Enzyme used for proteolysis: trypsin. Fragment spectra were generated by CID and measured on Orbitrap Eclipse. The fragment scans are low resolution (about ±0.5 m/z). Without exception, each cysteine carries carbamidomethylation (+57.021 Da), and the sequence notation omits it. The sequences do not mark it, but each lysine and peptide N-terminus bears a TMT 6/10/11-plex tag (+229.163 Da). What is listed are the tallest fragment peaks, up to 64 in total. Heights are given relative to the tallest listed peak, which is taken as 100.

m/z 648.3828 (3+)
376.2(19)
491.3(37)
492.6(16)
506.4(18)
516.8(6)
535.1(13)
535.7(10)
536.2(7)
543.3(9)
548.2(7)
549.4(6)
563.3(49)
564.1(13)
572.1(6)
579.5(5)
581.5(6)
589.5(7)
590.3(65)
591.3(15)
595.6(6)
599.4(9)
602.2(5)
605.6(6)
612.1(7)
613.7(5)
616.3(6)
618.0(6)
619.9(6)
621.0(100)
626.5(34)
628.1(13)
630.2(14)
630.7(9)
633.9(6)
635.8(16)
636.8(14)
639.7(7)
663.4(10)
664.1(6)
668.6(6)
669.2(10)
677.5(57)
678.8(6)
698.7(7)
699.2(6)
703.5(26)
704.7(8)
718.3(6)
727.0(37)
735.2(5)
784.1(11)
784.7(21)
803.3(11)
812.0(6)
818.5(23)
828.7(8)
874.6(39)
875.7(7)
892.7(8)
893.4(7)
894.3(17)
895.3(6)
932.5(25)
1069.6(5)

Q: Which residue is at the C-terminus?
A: Lysine, symbol K.

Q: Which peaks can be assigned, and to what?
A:
ion	m/z
y1	376.2
y2	491.3
b7^2	506.4
y7^2	535.7
b3	543.3
b8^2	563.3
y3	590.3
y3 isotope	591.3
b9^2	621.0
b10^2	677.5
y4	703.5
y4 isotope	704.7
b11^2	727.0
b12^2	784.7
y5	818.5
b6	874.6
b6 isotope	875.7
y6	932.5
y7	1069.6

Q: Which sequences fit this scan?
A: TIVLFAHNDLVDK
Assignment confidence: secure, 99%

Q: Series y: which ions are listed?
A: y1, y2, y3, y4, y5, y6 and y7.

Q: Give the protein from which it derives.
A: DNA replication licensing factor MCM4 (Mcm4, P49717), residues 368 to 380.

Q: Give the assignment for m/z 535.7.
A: The peak at m/z 535.7 is y7^2: the last 7 residues (HNDLVDK), charge 2+.